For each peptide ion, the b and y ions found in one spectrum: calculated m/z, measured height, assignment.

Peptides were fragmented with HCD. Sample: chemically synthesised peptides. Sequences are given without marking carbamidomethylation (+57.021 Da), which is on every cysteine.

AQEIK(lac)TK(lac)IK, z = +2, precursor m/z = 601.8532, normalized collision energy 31
147.113 / 44 (y1), 200.103 / 100 (b2), 260.197 / 9 (y2), 329.146 / 41 (b3), 372.200 / 1 (b6(2+)), 381.242 / 12 (y5(2+)), 437.784 / 6 (y6(2+)), 442.230 / 5 (b4)
460.313 / 14 (y3), 472.258 / 3 (b7(2+)), 561.361 / 54 (y4), 566.335 / 1 (y8(2+)), 642.346 / 3 (b5), 761.477 / 53 (y5), 874.561 / 42 (y6), 943.509 / 1 (b7)
1003.603 / 89 (y7), 1131.662 / 1 (y8)

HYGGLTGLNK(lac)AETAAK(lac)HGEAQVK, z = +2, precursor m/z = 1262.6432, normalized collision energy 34
301.130 / 100 (b2), 445.277 / 33 (y4), 528.257 / 25 (b5), 631.341 / 70 (y6), 768.400 / 44 (y7), 799.410 / 19 (b8), 913.453 / 21 (b9), 1113.569 / 29 (b10)
1184.606 / 15 (b11), 1411.718 / 26 (y13), 1725.877 / 20 (y15)

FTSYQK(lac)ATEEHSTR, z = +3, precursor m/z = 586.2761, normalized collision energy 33
175.119 / 13 (y1), 249.123 / 25 (b2), 250.632 / 5 (y4(2+)), 276.167 / 8 (y2), 315.154 / 2 (y5(2+)), 336.155 / 3 (b3), 363.199 / 29 (y3), 379.675 / 3 (y6(2+))
414.200 / 1 (b6(2+)), 430.199 / 12 (y7(2+)), 465.717 / 15 (y8(2+)), 500.258 / 38 (y4), 565.775 / 31 (y9(2+)), 629.300 / 26 (y5), 629.805 / 16 (y10(2+)), 711.336 / 17 (y11(2+))
741.331 / 2 (b12(2+)), 754.852 / 23 (y12(2+)), 758.343 / 31 (y6), 805.376 / 9 (y13(2+)), 859.390 / 76 (y7), 930.428 / 100 (y8), 1130.544 / 63 (y9), 1258.602 / 14 (y10)

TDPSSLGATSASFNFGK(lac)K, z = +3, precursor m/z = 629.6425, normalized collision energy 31
147.113 / 67 (y1), 217.082 / 93 (b2), 347.229 / 14 (y2), 404.250 / 76 (y3), 450.235 / 26 (y7(2+)), 485.753 / 8 (y8(2+)), 488.199 / 11 (b5), 551.319 / 49 (y4)
579.793 / 1 (y10(2+)), 658.304 / 12 (b7), 665.362 / 48 (y5), 729.341 / 17 (b8), 812.430 / 40 (y6), 830.389 / 3 (b9), 835.923 / 19 (y16(2+)), 899.462 / 100 (y7)
970.499 / 24 (y8), 988.458 / 7 (b11), 1057.531 / 22 (y9), 1158.579 / 22 (y10), 1229.616 / 1 (y11), 1286.638 / 11 (y12), 1399.722 / 4 (y13), 1486.754 / 3 (y14)